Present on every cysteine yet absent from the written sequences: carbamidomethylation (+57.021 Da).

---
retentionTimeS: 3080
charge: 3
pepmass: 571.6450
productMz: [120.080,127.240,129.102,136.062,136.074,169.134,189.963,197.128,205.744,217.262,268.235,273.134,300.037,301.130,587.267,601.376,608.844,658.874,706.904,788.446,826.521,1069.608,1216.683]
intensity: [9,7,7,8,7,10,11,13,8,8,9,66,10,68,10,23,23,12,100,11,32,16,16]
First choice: HYPVFENPKQGKLR
Assignment confidence: probable
PTMs: none | Molecular formula: C79H121N23O20 | Calculated monoisotopic mass: 1711.9158 Da | Share of listed intensity explained: 81% | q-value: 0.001 | From protein: Double-stranded RNA-specific adenosine deaminase (ADAR, P55265) | Residues: 988-1001 | Species: Homo sapiens
What each peak is:
* 120.080 = imm F
* 136.074 = imm Y
* 169.134 = int PV-CO
* 197.128 = int PV
* 273.134 = a2+
* 301.130 = b2+
* 601.376 = y5+
* 608.844 = y10++
* 706.904 = y12++
* 788.446 = y13++
* 826.521 = y7+
* 1069.608 = y9+
* 1216.683 = y10+

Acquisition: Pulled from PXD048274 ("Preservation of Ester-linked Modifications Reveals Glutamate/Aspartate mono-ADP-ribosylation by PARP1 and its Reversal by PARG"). Source species: Homo sapiens. Conditions of this sample: strain: U2OS; material: cells; genotype: HPF1 knockout; treatment: hydrogen peroxide; dose: 2 mM; time: 10 min; extract: whole cell lysate, mono-ADP-ribose peptide enrichment. Proteins were cut into peptides with trypsin. Tandem mass spectra were obtained on Orbitrap Fusion Lumos by means of HCD fragmentation.